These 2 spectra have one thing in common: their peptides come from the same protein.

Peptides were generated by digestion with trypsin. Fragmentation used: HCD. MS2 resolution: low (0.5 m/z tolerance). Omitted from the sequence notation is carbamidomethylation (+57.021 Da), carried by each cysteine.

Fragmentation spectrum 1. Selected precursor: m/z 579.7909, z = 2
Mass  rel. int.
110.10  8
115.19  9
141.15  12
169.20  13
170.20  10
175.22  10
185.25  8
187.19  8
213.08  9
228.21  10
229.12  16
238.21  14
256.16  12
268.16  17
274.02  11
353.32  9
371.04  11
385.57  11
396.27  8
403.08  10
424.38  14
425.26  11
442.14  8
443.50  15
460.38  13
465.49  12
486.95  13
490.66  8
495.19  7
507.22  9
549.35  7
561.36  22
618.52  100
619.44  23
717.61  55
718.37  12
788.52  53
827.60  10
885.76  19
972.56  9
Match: ADSPAVGTGVER
Conf.: 0.99
Fragment annotation: b2-H2O 169.20 | y1 175.22 | b2 187.19 | b3-H2O 256.16 | b3 274.02 | b4-H2O 353.32 | b4 371.04 | y3 403.08 | b5-H2O 424.38 | b5 442.14 | y4 460.38 | y10++ 486.95 | y5 561.36 | y6 618.52 | y6 M+1 619.44 | y7 717.61 | y8 788.52 | y9 885.76 | y10 972.56

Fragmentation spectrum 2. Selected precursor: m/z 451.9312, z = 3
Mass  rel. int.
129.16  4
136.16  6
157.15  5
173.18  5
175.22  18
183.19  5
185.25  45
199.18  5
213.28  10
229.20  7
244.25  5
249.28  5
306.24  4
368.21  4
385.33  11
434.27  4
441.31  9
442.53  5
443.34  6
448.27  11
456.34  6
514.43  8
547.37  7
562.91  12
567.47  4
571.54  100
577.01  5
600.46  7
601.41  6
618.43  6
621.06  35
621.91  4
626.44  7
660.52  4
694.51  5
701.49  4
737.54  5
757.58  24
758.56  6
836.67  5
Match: LVNNRPIVAAMR
Conf.: 0.99
Fragment annotation: y1-H2O 157.15 | y1 175.22 | a2 185.25 | b2 213.28 | y2 306.24 | b4 441.31 | y4 448.27 | y9++ 514.43 | y5 547.37 | y10++ 571.54 | y11++ 621.06 | y6 660.52 | b6 694.51 | y7 757.58 | y7 M+1 758.56

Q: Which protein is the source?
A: DNA-directed RNA polymerase subunit beta (rpoB, Q9RVV9).

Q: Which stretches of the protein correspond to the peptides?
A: LVNNRPIVAAMR (401-412), ADSPAVGTGVER (604-615).

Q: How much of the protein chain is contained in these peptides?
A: 2% of the sequence (24 out of 1159 residues).